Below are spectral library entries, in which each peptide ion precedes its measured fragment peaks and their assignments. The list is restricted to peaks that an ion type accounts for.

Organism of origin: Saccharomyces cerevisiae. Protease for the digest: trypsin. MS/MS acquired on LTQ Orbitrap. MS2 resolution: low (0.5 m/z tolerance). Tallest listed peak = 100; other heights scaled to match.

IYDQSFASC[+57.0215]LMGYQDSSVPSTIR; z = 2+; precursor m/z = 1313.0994
573.46 100 y5
672.72 8 y6
759.52 11 y7
825.24 5 b7
846.58 36 y8
847.67 5 y8 M+1
961.59 22 y9
1072.48 5 b9
1089.69 25 y10
1252.71 11 y11
1440.80 26 y13
1518.69 7 b13-H2O
1553.66 10 y14
1664.53 8 b14
1713.94 9 y15
1779.65 5 b15
1800.84 18 y16
1871.90 16 y17
Certainty: confident, 99%

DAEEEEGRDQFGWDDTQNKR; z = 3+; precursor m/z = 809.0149
323.85 13 y5++
381.42 18 y6++
560.22 10 y9++
634.08 13 y10++
646.36 21 y5
698.16 21 y11++
704.38 27 y17+++
761.45 21 y6
771.05 100 y19+++
861.96 18 y14++
876.46 29 y7
877.53 9 y7 M+1
926.44 12 y15++
991.37 28 y16++
1031.49 29 b9
1032.61 9 b9 M+1
1055.84 25 y17++
1062.49 10 y8
1119.67 26 y9
1120.57 11 y9 M+1
1159.48 15 b10
1306.61 13 b11
1363.64 13 b12
Certainty: confident, 99%